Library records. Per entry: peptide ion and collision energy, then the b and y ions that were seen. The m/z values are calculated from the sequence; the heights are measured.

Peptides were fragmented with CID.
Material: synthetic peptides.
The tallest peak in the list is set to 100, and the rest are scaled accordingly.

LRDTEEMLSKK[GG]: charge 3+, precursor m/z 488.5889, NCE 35
238.65   1.0 y3++
261.16   1.0 y1
270.19   1.0 b2
295.19   10.0 y4++
308.16   2.0 b5++
360.71   9.0 y5++
372.68   8.0 b6++
385.22   2.0 b3
389.25   11.0 y2
425.23   4.0 y6++
438.20   23.0 b7++
476.28   62.0 y3
494.74   2.0 b8++
538.26   3.0 b9++
540.27   2.0 y8++
589.37   39.0 y4
597.79   1.0 y9++
615.31   11.0 b5
675.84   100.0 y10++
720.41   9.0 y5
744.35   22.0 b6
849.45   1.0 y6
875.39   16.0 b7

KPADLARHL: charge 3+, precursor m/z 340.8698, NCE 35
132.10   3.0 y1
248.65   1.0 y4++
297.19   1.0 b3
298.67   2.0 b6++
305.20   40.0 y5++
362.71   1.0 y6++
398.23   3.0 y7++
412.22   9.0 b4
425.26   3.0 y3
445.25   20.0 b8++
446.75   100.0 y8++
496.30   4.0 y4
609.38   1.0 y5
724.41   1.0 y6

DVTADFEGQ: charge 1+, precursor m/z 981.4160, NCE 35
333.14   1.0 y3
387.19   2.0 b4
480.21   14.0 y4
502.21   7.0 b5
595.24   15.0 y5
649.28   40.0 b6
666.27   17.0 y6
767.32   45.0 y7
778.33   100.0 b7
835.35   66.0 b8
866.39   5.0 y8

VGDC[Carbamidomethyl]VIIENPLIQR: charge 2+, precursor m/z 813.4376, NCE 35
272.12   2.0 b3
303.18   9.0 y2
416.26   10.0 y3
432.15   6.0 b4
529.35   2.0 y4
531.22   18.0 b5
626.40   47.0 y5
644.31   33.0 b6
677.88   3.0 y11++
740.44   68.0 y6
757.39   30.0 b7
869.48   88.0 y7
886.43   24.0 b8
982.57   100.0 y8
1000.48   13.0 b9
1095.65   81.0 y9
1097.53   2.0 b10
1194.72   8.0 y10
1210.61   7.0 b11
1323.70   12.0 b12
1451.76   4.0 b13

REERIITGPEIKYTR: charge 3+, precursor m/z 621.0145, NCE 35
175.12   7.6 y1
276.17   5.1 y2
284.17   5.1 y4++
286.15   34.2 b2
340.71   6.3 y5++
342.69   6.3 b5++
399.24   10.1 b6++
405.23   3.8 y6++
415.19   16.5 b3
439.23   20.3 y3
449.76   11.4 b7++
453.76   20.3 y7++
478.27   17.7 b8++
482.27   13.9 y8++
526.80   22.8 b9++
532.79   13.9 y9++
567.32   29.1 y4
571.29   17.7 b4
589.33   11.4 y10++
591.32   100.0 b10++
645.87   6.3 y11++
647.86   11.4 b11++
680.41   49.4 y5
684.38   3.8 b5
711.91   40.5 b12++
723.92   36.7 y12++
788.45   57.0 y13++
793.44   11.4 b13++
797.46   2.5 b6
809.45   15.2 y6
843.96   34.2 b14++
852.97   40.5 y14++
898.51   2.5 b7
906.50   25.3 y7
955.53   1.3 b8
963.53   27.9 y8
1064.57   17.7 y9
1177.66   6.3 y10
1290.74   5.1 y11

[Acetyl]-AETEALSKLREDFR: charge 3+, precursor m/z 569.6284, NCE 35
175.12   1.0 y1
243.10   2.0 b2
322.19   54.0 y2
344.15   2.0 b3
418.22   1.0 y6++
473.19   3.0 b4
482.27   2.0 y7++
525.79   27.0 y8++
544.22   3.0 b5
582.33   5.0 y9++
617.85   24.0 y10++
657.31   1.0 b6
682.37   20.0 y11++
693.35   100.0 b12++
732.89   30.0 y12++
797.42   11.0 y13++

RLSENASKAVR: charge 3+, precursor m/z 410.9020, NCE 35
175.12   14.8 y1
237.16   6.6 y4++
270.19   8.2 b2
274.19   14.8 y2
280.68   18.0 y5++
300.66   4.9 b5++
316.20   16.4 y6++
336.18   11.5 b6++
345.22   100.0 y3
357.22   11.5 b3
373.22   47.5 y7++
379.69   6.6 b7++
473.32   52.4 y4
479.26   6.6 b9++
481.26   6.6 y9++
486.27   42.6 b4
528.79   4.9 b10++
537.80   13.1 y10++
560.35   47.5 y5
600.31   39.4 b5
631.39   6.6 y6
671.35   24.6 b6
758.38   19.7 b7